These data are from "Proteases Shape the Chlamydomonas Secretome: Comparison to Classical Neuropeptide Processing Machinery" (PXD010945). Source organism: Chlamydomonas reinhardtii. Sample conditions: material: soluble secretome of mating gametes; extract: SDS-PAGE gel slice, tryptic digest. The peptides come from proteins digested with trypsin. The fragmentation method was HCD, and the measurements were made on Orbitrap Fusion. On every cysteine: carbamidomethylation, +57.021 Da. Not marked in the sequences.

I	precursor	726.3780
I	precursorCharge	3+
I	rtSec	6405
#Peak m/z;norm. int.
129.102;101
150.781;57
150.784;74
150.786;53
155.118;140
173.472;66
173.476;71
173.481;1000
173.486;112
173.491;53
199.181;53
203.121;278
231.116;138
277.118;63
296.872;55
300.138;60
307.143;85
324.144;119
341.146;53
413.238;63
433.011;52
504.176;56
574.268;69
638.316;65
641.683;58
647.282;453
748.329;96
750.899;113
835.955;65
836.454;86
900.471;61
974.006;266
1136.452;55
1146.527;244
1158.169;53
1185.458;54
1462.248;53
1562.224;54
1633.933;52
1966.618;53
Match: VMFEGILLKPAMVTPGADCK
Probability correct: 0.90
Precursor error: +1.3 ppm; Intensity explained: 49%; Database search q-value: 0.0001; Order not fixed by the main ion series: V1-M2, G5-I6, L7-K9, P10-V13, P15-D18, C19-K20
Peak assignments: y6 = 647.282; a2 = 203.121; y18 2+ = 974.006; y11 = 1146.527; b2 = 231.116; y6 2+ = 324.144; y14 2+ = 750.899; y1-H2O = 129.102; y7 = 748.329; y16 2+ isotope = 836.454; y2 = 307.143; y16 2+ = 835.955; int(EGIL) = 413.238; int(FE) = 277.118; y17 2+ = 900.471; int(PAM) = 300.138; int(PGAD) = 341.146